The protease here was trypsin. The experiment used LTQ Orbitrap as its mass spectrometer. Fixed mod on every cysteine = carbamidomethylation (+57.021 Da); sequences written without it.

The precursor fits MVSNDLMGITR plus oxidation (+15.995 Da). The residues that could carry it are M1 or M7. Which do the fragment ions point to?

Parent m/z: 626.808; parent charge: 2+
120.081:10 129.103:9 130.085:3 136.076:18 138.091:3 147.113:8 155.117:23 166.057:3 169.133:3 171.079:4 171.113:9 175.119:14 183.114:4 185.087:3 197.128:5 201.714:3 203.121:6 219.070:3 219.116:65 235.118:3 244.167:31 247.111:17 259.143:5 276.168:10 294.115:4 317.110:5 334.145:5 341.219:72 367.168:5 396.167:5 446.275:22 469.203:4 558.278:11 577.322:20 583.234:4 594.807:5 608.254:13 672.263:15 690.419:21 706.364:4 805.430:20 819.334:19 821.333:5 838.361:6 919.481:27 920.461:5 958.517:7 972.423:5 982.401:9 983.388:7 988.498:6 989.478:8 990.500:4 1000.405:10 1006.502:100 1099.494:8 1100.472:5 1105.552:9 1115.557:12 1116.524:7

The peptide is M[Oxidation]VSNDLMGITR, with the modification on M1. y7 at 805.430, y8 at 919.481 and y9 at 1006.502 can be explained by M1 but not by M7.

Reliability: 99%
Peak annotations: 171.11 int. GI, 175.12 y1, 183.11 b2-CH4SO, 219.12 a2, 247.11 b2, 259.14 y2-NH3, 276.17 y2, 317.11 int. SND, 334.15 b3, 446.28 y4, 577.32 y5, 594.81 p-CH4SO^2+, 805.43 y7, 919.48 y8, 988.50 y9-H2O, 989.48 y9-NH3, 1006.50 y9, 1105.55 y10